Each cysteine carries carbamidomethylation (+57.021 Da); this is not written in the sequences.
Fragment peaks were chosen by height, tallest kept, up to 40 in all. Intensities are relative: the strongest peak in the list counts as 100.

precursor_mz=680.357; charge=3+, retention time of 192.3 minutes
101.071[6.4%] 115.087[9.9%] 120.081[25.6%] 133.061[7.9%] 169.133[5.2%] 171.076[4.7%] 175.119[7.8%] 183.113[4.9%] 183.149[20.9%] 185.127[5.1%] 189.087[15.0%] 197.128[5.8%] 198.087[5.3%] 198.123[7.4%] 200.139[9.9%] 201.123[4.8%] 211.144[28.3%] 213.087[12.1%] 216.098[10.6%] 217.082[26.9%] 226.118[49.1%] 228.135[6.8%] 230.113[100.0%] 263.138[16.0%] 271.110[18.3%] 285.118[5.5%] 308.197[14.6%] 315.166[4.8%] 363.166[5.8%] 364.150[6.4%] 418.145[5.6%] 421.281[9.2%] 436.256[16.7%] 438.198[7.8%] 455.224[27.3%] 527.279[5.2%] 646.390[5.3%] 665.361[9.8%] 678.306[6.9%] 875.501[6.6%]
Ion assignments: y1 +N at 133.061, y2 +P at 230.113, y4 +PQ at 455.224, y6 +PL at 665.361, y8 +PL at 875.501, b2 +SE at 217.082, b3 +F at 364.150, b6 +SQV at 678.306, y2-NH3 at 213.087, y4-NH3 at 438.198, a2 at 189.087, int IP-CO at 183.149, int SQ-H2O at 198.087, int PQ-CO at 198.123, int QV-CO at 200.139, int IP at 211.144, int SQ at 216.098, int PQ at 226.118, int QV at 228.135, int PLP at 308.197, int SQV at 315.166, int FSQ at 363.166, int IPLP at 421.281, int PLPQ at 436.256, int PLPLPQ at 646.390, immonium Q at 101.071, immonium F at 120.081
Putative peptide: SEFSQVASNTIPLPLPQPN 90%
Monoisotopic mass: 2038.0371 Da | Matched intensity: 82% | Protein match: Fibulin-2 (FBLN2, P98095) | Organism: Homo sapiens | Precursor neutral mass: 2038.049 Da | Residues whose order the peaks leave open: S1-E2, S4-V6, A7-I11, P12-L13, P14-L15, P16-Q17

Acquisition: The sample material stems from Homo sapiens. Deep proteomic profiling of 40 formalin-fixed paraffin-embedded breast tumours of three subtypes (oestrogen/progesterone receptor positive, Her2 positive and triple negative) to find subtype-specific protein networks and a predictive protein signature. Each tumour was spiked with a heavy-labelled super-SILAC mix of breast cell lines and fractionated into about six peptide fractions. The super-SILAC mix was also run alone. Conditions of this sample: material: breast tumour tissue (FFPE) spiked with super-SILAC mix. The fragmentation method was HCD.